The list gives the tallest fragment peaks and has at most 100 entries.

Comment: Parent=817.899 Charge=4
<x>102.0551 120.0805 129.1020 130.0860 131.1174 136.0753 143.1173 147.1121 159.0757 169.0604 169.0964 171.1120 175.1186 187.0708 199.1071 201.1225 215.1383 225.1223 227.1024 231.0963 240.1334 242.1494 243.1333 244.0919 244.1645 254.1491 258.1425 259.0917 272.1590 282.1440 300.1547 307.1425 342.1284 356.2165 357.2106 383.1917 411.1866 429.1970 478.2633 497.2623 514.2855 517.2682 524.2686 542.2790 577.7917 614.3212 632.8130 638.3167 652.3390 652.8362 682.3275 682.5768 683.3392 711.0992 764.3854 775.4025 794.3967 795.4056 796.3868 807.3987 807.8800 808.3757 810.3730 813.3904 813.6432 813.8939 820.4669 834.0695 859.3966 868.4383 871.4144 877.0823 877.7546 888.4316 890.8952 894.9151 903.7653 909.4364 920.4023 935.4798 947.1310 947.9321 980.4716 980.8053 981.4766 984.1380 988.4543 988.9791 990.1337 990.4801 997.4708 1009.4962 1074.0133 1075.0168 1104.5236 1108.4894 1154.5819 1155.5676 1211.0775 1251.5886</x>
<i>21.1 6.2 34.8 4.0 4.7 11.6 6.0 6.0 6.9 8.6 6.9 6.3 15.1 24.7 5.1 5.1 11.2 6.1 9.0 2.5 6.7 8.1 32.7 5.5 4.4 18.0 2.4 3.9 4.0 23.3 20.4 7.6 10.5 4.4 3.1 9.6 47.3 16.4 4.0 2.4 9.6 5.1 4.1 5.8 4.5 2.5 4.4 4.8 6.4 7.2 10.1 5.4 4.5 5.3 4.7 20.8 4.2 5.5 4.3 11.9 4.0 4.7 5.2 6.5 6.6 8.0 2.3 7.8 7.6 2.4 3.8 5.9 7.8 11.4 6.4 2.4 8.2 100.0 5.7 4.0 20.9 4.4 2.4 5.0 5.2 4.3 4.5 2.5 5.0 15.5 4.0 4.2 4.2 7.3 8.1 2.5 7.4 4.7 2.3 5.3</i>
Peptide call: EGLELPEDEEEKKKMEESKAKFENLC[Carbamidomethyl]K isolated at M+1
Match probability: 90%
Mods: carbamidomethylation on C26; From protein: Heat shock protein HSP 90-beta (HSP90AB1, P08238); Taxon: Homo sapiens; Measured neutral mass: 3267.567 Da (M+1 peak); Residues whose order the peaks leave open: E1-G2, D8-K12, K13-K21, F22-L25
Assignments: 102.06 -> a(1); 120.08 -> Imm-F; 129.10 -> y(1)-H2O; 130.09 -> y(1)-NH3; 143.12 -> int(GL-CO); 147.11 -> y(1); 159.08 -> a(2); 169.06 -> b(2)-H2O; 171.11 -> int(GL); 187.07 -> b(2); 199.11 -> int(PE-CO); 215.14 -> int(LE-CO); 225.12 -> int(LE-H2O); 227.10 -> int(PE); 231.10 -> int(EE-CO); 240.13 -> int(EK-H2O); 243.13 -> int(LE); 244.09 -> int(EN); 258.14 -> int(EK); 259.09 -> int(EE); 272.16 -> a(3); 282.14 -> b(3)-H2O; 300.15 -> b(3); 307.14 -> y(2); 342.13 -> int(PED); 356.22 -> int(LEL); 411.19 -> b(4)-H2O; 429.20 -> b(4); 514.29 -> a(5); 524.27 -> b(5)-H2O; 542.28 -> b(5); 810.37 -> y(6); 813.39 -> p-NH3++++; 813.64 -> p-NH3++++ isotope; 813.89 -> p-NH3++++ 2nd isotope; 834.07 -> y(20)+++; 877.08 -> y(21)+++; 909.44 -> y(22)+++; 935.48 -> y(15)++; 947.13 -> y(23)+++; 990.13 -> y(24)+++

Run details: The sample originates from Homo sapiens. Recorded for this sample: method: strong cation exchange fractionation; extract: strong cation exchange peptide fraction; fraction: SCX fraction 5. Proteins were digested with trypsin. The method of fragmentation was HCD.